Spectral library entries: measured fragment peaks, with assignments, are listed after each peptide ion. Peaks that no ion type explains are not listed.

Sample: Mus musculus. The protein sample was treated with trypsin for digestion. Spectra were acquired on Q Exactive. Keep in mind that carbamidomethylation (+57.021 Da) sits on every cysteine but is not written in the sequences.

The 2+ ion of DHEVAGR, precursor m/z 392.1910
```
72.082/31.1% "V immonium"
84.045/7.9% "E-H2O immonium"
88.040/14.0% "a1"
102.056/11.7% "E immonium"
110.072/99.2% "H immonium"
112.088/13.2% "R-NH3 immonium"
143.118/24.9% "int(VA-CO)"
158.092/14.2% "y1-NH3"
171.113/6.2% "int(VA)"
175.119/29.2% "y1"
215.115/11.0% "y2-NH3"
225.098/42.8% "a2"
232.140/6.4% "y2"
235.083/17.4% "b2-H2O"
239.114/16.6% "int(HE-CO)"
253.093/100.0% "b2"
267.109/3.1% "int(HE)"
286.151/13.0% "y3-NH3"
303.178/27.1% "y3"
334.677/34.6% "y6++"
364.126/8.8% "b3-H2O"
382.135/22.5% "b3"
402.246/48.7% "y4"
513.280/12.3% "y5-H2O"
531.289/79.1% "y5"
```
Posterior probability: 0.99